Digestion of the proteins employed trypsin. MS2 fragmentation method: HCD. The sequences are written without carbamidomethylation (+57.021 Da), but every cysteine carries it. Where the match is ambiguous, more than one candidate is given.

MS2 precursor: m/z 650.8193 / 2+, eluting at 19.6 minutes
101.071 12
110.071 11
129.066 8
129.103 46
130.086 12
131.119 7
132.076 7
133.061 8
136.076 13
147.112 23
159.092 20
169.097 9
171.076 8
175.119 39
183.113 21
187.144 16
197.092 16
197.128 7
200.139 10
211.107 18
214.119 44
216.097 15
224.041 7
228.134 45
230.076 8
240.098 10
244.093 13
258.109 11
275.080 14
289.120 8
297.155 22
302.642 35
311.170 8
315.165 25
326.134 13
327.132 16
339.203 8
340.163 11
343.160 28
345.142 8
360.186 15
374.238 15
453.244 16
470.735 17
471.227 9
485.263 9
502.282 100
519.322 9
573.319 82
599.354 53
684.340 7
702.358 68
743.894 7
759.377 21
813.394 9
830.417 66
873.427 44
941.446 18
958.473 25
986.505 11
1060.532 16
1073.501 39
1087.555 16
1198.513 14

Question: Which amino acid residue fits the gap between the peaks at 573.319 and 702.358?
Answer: gap=129.039; residue=glutamate (E); residue mass=129.043

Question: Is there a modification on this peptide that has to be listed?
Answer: No, none to report.

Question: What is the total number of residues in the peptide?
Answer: Number of residues: 11.

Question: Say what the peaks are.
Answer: y1 +R = 175.119, y4 +PMV = 502.282, y5 +A = 573.319, y6 +E = 702.358, y7 +Q = 830.417, y8 +Q = 958.473, y9 +D = 1073.501, b2 +LN = 228.134, b3 +D = 343.160, b4 +Q = 471.227, y6-H2O = 684.340, y7-NH3 = 813.394, y8-NH3 = 941.446, y8-H2O^2 = 470.735, b2-NH3 = 211.107, b3-NH3 = 326.134, a2 = 200.139, a3 = 315.165, int(AP) = 169.097, int(DQ-CO) = 216.097, int(ND) = 230.076, int(QE-H2O) = 240.098, int(DQ) = 244.093, int(QE) = 258.109, Q immonium = 101.071

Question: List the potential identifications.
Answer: LNDQQEAPMVR (0.99)